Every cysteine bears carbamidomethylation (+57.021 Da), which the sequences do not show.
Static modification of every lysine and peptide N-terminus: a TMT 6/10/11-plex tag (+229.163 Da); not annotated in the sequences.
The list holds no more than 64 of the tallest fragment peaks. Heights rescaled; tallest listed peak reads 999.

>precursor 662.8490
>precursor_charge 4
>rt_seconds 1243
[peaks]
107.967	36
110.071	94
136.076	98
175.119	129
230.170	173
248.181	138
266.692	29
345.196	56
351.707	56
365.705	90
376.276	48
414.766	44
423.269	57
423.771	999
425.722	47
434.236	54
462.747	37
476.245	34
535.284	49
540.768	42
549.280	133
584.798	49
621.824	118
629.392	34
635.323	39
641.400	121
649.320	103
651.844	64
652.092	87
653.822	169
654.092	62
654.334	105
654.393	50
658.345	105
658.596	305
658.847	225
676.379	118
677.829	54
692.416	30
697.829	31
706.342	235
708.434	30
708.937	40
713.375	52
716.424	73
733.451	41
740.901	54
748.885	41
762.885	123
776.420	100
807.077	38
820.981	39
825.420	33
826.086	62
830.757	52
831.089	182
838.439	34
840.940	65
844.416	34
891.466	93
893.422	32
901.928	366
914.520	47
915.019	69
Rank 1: GTRGEHTEAEGGIYDISNKR
Estimated confidence: 99%
Formula: C106[13C]8H184N32[15N]2O38
Precursor mass error: -1.9 ppm
Explained intensity: 69%
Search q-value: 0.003
Precursor neutral mass: 2647.367 Da
Residues the ladder does not order: G1-E5, S17-N18
Fragment ions:
110.071 → H immonium
136.076 → Y immonium
175.119 → y1
230.170 → intact tag
266.692 → y2^2
365.705 → b5^2
414.766 → y5-H2O^2
423.771 → y5^2
425.722 → b6-NH3^2
434.236 → b6^2
476.245 → b7-NH3^2
540.768 → b8-NH3^2
549.280 → b8^2
584.798 → b9^2
629.392 → y3-NH3
649.320 → b10^2
658.345 → precursor-H2O^4
658.596 → precursor-NH3^4
658.847 → precursor-NH3^4 isotope
676.379 → y10^2
677.829 → b11^2
697.829 → b12-NH3^2
706.342 → b12^2
713.375 → b5-NH3
716.424 → y4-NH3
733.451 → y4
740.901 → y11^2
762.885 → b13^2
776.420 → y12^2
825.420 → b19^3
840.940 → y13^2
844.416 → b14^2
891.466 → y14^2
893.422 → b15-NH3^2
901.928 → b15^2

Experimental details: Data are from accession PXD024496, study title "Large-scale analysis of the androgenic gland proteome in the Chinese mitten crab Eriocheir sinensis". The sample is from Eriocheir sinensis. The sample: material: androgenic gland. Enzyme used for proteolysis: trypsin. Spectra were recorded on Q Exactive HF using HCD fragmentation.